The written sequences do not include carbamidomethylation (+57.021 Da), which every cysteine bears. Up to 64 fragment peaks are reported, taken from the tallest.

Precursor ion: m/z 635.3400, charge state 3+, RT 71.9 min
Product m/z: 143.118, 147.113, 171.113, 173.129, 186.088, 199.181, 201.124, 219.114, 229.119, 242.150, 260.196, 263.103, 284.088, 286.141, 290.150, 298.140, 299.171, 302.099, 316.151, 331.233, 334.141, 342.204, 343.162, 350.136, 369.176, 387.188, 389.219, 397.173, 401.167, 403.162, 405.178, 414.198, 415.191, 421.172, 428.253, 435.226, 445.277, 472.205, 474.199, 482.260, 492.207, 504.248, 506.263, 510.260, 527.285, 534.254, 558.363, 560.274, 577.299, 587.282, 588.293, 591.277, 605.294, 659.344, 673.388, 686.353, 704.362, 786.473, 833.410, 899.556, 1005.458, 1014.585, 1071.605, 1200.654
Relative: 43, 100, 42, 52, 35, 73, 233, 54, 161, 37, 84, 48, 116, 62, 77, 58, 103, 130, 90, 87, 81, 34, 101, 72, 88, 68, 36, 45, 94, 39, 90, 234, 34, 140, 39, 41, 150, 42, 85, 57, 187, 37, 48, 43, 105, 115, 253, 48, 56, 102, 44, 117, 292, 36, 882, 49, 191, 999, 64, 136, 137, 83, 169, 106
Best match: LSDFAAVEGDIIDLNALK
Probability: 0.99
Other possibilities: none
PTMs: none
Bonds covered: 15 of 17
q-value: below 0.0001
Source protein: Large ribosomal subunit protein uL15 (rplO, Q7MYH0)
Protein's organism: Photorhabdus laumondii
Measured neutral mass: 1902.998 Da
Order not fixed by the main ion series: L1-S2, F4-A5
Labelled peaks:
143.118	internal-AV-CO
147.113	y1
171.113	internal-AV
173.129	a2
186.088	internal-NA
201.124	b2
219.114	internal-FA
229.119	internal-VE
242.150	internal-AAV
260.196	y2
263.103	internal-DF
284.088	internal-EGD-H2O
286.141	internal-VEG
290.150	internal-FAA
298.140	b3-H2O
299.171	internal-LNA
302.099	internal-EGD
316.151	b3
331.233	y3
334.141	internal-DFA
342.204	internal-DII
343.162	internal-DLN
350.136	internal-SDF
389.219	internal-FAAV
401.167	internal-VEGD
405.178	internal-DFAA
414.198	internal-DLNA
421.172	internal-SDFA
428.253	y4-NH3
445.277	y4
506.263	a5
534.254	b5
558.363	y5
577.299	a6
587.282	b6-H2O
588.293	b6-H2O iso1
605.294	b6
673.388	y6
686.353	b7-H2O
704.362	b7
786.473	y7
833.410	b8
899.556	y8
1005.458	b10
1014.585	y9
1071.605	y10
1200.654	y11

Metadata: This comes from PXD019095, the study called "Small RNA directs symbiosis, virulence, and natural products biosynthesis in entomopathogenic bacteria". The sample material stems from Photorhabdus laumondii. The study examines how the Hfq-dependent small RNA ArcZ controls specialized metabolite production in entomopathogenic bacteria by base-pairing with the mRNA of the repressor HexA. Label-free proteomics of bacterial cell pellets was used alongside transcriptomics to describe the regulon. Proteins were digested with trypsin. Instrument = Q Exactive.